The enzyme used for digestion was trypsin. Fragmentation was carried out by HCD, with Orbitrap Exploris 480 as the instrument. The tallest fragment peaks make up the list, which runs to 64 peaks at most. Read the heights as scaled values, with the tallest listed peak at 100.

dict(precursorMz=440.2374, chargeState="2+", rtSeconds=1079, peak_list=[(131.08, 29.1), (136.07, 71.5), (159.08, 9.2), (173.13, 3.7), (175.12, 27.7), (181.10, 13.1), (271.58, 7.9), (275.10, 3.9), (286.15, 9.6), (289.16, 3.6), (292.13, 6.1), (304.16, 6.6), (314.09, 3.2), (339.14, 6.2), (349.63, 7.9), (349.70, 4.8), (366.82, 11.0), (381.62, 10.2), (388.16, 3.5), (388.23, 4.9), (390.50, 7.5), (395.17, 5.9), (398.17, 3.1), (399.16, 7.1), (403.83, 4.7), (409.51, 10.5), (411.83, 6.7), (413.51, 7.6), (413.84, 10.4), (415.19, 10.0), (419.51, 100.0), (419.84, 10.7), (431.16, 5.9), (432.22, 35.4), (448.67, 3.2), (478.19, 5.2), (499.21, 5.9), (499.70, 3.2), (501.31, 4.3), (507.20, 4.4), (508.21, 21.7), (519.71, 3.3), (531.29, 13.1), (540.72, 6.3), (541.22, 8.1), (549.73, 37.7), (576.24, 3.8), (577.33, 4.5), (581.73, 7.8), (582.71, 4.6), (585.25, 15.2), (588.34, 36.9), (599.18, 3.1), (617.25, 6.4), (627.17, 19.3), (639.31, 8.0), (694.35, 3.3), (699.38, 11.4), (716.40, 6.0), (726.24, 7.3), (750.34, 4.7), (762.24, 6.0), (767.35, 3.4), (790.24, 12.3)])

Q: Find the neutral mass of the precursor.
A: Subtract 1.00728 from the m/z and multiply the result by 2: 878.460 Da.

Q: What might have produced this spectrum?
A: {"YQSLVNR": "secure, 99%"}

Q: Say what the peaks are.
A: imm(Y) = 136.07, y(1) = 175.12, b(2)-17 = 275.10, y(2) = 289.16, b(2) = 292.13, y(6)-18(2+) = 349.70, y(3) = 388.23, y(4) = 501.31, y(5) = 588.34, y(6) = 716.40